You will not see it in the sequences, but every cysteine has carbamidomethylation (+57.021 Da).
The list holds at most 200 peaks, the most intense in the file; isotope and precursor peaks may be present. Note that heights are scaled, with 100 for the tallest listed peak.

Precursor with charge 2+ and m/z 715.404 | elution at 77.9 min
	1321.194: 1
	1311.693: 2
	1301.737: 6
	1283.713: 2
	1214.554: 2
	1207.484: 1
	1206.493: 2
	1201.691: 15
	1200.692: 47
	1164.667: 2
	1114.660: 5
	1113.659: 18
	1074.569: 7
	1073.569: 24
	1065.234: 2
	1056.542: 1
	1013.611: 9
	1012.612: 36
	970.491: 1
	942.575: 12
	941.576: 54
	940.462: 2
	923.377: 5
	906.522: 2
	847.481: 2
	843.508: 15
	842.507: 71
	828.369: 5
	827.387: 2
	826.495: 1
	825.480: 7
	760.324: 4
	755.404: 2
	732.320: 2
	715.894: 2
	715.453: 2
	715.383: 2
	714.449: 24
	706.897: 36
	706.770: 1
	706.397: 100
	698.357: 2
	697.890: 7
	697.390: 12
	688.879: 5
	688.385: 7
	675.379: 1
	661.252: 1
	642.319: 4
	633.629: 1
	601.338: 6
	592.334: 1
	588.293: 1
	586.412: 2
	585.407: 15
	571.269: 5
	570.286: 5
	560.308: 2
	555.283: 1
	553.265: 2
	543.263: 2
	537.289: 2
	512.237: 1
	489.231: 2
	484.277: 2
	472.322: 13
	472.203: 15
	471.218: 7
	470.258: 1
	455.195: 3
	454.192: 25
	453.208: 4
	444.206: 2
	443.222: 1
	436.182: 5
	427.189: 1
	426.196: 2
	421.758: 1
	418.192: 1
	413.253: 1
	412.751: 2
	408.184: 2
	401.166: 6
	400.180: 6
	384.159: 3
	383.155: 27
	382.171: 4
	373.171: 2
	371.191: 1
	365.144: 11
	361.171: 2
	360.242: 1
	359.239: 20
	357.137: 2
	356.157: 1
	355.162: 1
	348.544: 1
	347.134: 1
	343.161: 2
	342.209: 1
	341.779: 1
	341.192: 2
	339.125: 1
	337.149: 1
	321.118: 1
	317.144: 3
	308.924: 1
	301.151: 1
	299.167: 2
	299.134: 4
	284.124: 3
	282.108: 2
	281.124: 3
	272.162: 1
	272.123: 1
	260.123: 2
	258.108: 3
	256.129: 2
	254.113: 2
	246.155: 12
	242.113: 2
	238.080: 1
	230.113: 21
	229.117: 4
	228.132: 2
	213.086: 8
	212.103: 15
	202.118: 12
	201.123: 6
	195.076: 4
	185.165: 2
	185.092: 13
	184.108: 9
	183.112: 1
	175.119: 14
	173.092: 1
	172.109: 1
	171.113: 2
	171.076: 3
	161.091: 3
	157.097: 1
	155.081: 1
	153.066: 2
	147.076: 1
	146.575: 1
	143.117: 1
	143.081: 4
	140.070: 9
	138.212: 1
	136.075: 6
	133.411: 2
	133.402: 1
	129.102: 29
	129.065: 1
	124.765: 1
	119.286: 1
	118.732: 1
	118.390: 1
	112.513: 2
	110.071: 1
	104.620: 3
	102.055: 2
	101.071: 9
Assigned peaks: [(101.07, "a1"), (102.06, "immonium E"), (143.12, "internal AV-CO"), (155.08, "internal TA-H2O"), (171.11, "internal AV"), (173.09, "internal TA"), (175.12, "y1"), (202.12, "a2"), (212.10, "b2-H2O"), (213.09, "b2-NH3"), (228.13, "internal VQ"), (230.11, "b2"), (242.11, "internal STA-H2O"), (246.16, "y2"), (258.11, "internal QE"), (260.12, "internal STA"), (272.16, "internal TAV"), (299.13, "b3-H2O"), (317.14, "b3"), (342.21, "y3-NH3"), (359.24, "y3"), (360.24, "y3 M+1"), (361.17, "internal TSTA"), (371.19, "internal QEL"), (400.18, "b4-H2O"), (401.17, "b4-NH3"), (412.75, "y7-H2O²⁺"), (413.25, "y7-H2O²⁺ M+1"), (418.19, "b4"), (421.76, "y7²⁺"), (470.26, "internal VQEL"), (471.22, "b5-H2O"), (472.20, "b5-NH3"), (472.32, "y4"), (484.28, "internal QELI"), (489.23, "b5"), (570.29, "b6-H2O"), (571.27, "b6-NH3"), (585.41, "y5"), (586.41, "y5 M+1"), (588.29, "b6"), (592.33, "y11-NH3²⁺"), (706.40, "precursor-H2O²⁺"), (706.90, "precursor-H2O²⁺ M+1"), (825.48, "y7-NH3"), (827.39, "b8-H2O"), (828.37, "b8-NH3"), (842.51, "y7"), (843.51, "y7 M+1"), (940.46, "b9-H2O"), (941.58, "y8"), (942.58, "y8 M+1"), (1012.61, "y9"), (1013.61, "y9 M+1"), (1113.66, "y10"), (1114.66, "y10 M+1"), (1200.69, "y11"), (1201.69, "y11 M+1"), (1301.74, "y12")]
Peptide candidates:
1. QTSTAVQELILAR: 0.99
Bonds covered: 11 of 12
Protein's organism: Marchantia polymorpha
Precursor neutral mass: 1428.793 Da
Order not shown by the fragments: Q7-E8
Further peaks fit a co-eluting peptide: YDSTHGVYPGEVEVIDENTLSVDGHK [z=4] - y3 341.19, y5 555.28, y6 642.32, b6 661.25, y7 755.40, b7 760.32, y9 970.49, y11 1214.55

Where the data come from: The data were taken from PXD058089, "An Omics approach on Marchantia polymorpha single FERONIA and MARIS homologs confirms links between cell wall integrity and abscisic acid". organism=Marchantia polymorpha. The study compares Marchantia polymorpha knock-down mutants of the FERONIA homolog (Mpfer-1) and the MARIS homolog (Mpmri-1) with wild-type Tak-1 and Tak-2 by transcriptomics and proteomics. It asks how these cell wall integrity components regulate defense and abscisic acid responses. Sample details: run type: fraction series; material: thallus with rhizoids; pooled conditions: Tak-1, Tak-2, Mpfer-1, Mpmri-1; extract: strong cation exchange fractionation; fraction: SCX fraction 7. Digestion of the proteins employed trypsin. Fragmentation was carried out by HCD, with Q Exactive Plus as the instrument.